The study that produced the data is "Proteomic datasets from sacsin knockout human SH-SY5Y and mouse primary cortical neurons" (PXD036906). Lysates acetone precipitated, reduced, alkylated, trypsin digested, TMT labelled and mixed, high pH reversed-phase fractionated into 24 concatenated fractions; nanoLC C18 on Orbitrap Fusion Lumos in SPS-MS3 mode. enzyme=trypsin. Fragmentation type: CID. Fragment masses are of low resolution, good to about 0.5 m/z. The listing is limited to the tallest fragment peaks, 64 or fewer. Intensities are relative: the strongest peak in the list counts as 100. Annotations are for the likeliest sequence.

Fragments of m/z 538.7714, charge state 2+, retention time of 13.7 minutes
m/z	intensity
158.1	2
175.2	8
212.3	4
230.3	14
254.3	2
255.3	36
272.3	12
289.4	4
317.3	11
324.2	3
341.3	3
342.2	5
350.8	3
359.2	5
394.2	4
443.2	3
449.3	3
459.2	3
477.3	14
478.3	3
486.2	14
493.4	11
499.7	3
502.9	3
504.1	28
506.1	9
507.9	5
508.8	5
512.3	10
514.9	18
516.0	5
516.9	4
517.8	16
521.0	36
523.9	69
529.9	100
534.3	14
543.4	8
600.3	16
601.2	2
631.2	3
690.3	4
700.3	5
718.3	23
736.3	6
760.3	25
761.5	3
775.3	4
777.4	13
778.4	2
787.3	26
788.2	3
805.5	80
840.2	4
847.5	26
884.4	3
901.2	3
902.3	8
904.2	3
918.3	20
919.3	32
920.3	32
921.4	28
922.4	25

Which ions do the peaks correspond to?
158.1 (y1-NH3), 175.2 (y1), 254.3 (y2-H2O), 255.3 (y2-NH3), 272.3 (y2), 317.3 (b1), 341.3 (y3-H2O), 342.2 (y3-NH3), 359.2 (y3), 449.3 (a2), 459.2 (b2-H2O), 477.3 (b2), 478.3 (b2 13C), 506.1 (a3), 529.9 (precursor-H2O²⁺), 534.3 (b3), 543.4 (y5), 600.3 (y6), 601.2 (y6 13C), 700.3 (b5-H2O), 718.3 (b5), 760.3 (y7), 761.5 (y7 13C), 787.3 (b6-H2O), 788.2 (b6-H2O 13C), 805.5 (b6), 884.4 (b7-H2O), 902.3 (b7)

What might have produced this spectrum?
(+229.16)-SC(+57.02)GPSSPR
Confidence in the match: 99%

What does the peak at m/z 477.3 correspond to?
The peak at m/z 477.3 is the ion b2, which here means the first 2 residues (SC), charge 1+.

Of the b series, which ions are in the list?
b1, b2, b3, b5, b6 and b7.

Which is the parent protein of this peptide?
Extracellular matrix organizing protein FRAS1 (Fras1, Q80T14), residues 566 to 573.